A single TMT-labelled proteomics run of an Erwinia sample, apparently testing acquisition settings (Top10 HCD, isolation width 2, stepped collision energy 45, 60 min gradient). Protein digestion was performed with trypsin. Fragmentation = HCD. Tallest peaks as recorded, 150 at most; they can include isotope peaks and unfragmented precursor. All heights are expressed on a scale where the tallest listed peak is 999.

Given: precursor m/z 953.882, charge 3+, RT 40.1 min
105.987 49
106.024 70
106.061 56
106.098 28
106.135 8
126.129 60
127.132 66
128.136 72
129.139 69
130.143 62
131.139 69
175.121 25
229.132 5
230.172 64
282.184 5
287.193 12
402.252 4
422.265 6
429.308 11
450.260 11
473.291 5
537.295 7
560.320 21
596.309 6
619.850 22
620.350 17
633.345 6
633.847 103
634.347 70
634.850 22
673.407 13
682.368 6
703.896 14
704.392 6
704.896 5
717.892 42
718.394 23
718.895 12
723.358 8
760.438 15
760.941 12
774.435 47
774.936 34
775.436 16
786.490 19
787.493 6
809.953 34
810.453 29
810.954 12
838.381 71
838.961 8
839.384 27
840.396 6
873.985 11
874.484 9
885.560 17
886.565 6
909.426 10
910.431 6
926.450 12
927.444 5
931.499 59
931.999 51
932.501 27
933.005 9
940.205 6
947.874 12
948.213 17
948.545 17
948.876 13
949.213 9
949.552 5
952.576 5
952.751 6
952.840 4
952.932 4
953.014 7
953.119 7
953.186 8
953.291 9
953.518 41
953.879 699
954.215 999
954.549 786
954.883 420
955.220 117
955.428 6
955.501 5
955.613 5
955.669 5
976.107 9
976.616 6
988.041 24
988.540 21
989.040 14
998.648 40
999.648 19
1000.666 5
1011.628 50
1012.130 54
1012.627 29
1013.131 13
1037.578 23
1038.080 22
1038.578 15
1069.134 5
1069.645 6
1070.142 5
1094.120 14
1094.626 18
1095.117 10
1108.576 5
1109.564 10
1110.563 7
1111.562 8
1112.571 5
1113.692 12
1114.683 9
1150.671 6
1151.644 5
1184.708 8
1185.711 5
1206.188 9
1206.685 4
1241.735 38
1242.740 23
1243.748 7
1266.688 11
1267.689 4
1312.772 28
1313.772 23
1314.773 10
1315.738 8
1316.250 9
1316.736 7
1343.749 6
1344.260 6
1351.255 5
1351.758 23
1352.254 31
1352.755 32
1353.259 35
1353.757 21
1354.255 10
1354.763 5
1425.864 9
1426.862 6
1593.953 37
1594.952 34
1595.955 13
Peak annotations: reporter ion = 126.13 | reporter ion = 127.13 | reporter ion = 128.14 | reporter ion = 129.14 | reporter ion = 130.14 | reporter ion = 131.14 | y1 = 175.12 | y2-NH3 = 229.13 | cleaved tag = 230.17 | int(PAL) = 282.18 | b1 = 287.19 | y4 = 402.25 | a2 = 422.27 | int(AK(tmt)) = 429.31 | b2 = 450.26 | y5 = 473.29 | b3 = 537.30 | y6 = 560.32 | b8^2 = 633.85 | b8^2 iso1 = 634.35 | b8^2 iso2 = 634.85 | y7 = 673.41 | b9^2 = 682.37 | b10^2 = 717.89 | b10^2 iso1 = 718.39 | b10^2 iso2 = 718.90 | b5 = 723.36 | b11^2 = 774.44 | b11^2 iso1 = 774.94 | b11^2 iso2 = 775.44 | y8 = 786.49 | y8 iso1 = 787.49 | b12^2 = 809.95 | b12^2 iso1 = 810.45 | b12^2 iso2 = 810.95 | b6 = 838.38 | b6 iso1 = 839.38 | b14^2 = 873.99 | b14^2 iso1 = 874.48 | y9 = 885.56 | y9 iso1 = 886.57 | b7 = 909.43 | b7 iso1 = 910.43 | b15^2 = 931.50 | b15^2 iso1 = 932.00 | b15^2 iso2 = 932.50 | b15^2 iso3 = 933.01 | precursor-H2O^3 = 947.87 | precursor-H2O^3 iso1 = 948.21 | precursor-H2O^3 iso2 = 948.55 | precursor-H2O^3 iso3 = 948.88 | precursor^3 = 953.88 | precursor^3 iso1 = 954.22 | precursor^3 iso2 = 954.55 | precursor^3 iso3 = 954.88 | y18^2 = 976.11 | y18^2 iso1 = 976.62 | b16^2 = 988.04 | b16^2 iso1 = 988.54 | b16^2 iso2 = 989.04 | y10 = 998.65 | y10 iso1 = 999.65 | y19^2 = 1011.63 | y19^2 iso1 = 1012.13 | y19^2 iso2 = 1012.63 | y19^2 iso3 = 1013.13 | b17^2 = 1037.58 | b17^2 iso1 = 1038.08 | b17^2 iso2 = 1038.58 | y20^2 = 1069.13 | y20^2 iso1 = 1069.65 | y20^2 iso2 = 1070.14 | b18^2 = 1094.12 | b18^2 iso1 = 1094.63 | b19^2 = 1150.67 | y12 = 1184.71 | y12 iso1 = 1185.71 | y13 = 1241.74 | y13 iso1 = 1242.74 | y13 iso2 = 1243.75 | b8 = 1266.69 | b8 iso1 = 1267.69 | y14 = 1312.77 | y14 iso1 = 1313.77 | y14 iso2 = 1314.77 | y15 = 1425.86 | y15 iso1 = 1426.86 | y17 = 1593.95 | y17 iso1 = 1594.95 | y17 iso2 = 1595.96
Assignment: (tmt)-GYSGEDAK(tmt)PALAGADIVLISAGVAR (99%)
Modifications: a TMT 6/10/11-plex tag on the N-terminus and a TMT 6/10/11-plex tag on K8
Elemental formula: C121[13C]8H213N31[15N]2O39
Calculated mass: 2858.5908 Da
Bonds covered: 21 of 24
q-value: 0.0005
Neutral mass: 2858.624 Da
Residues the ladder does not order: G4-E5, G22-A24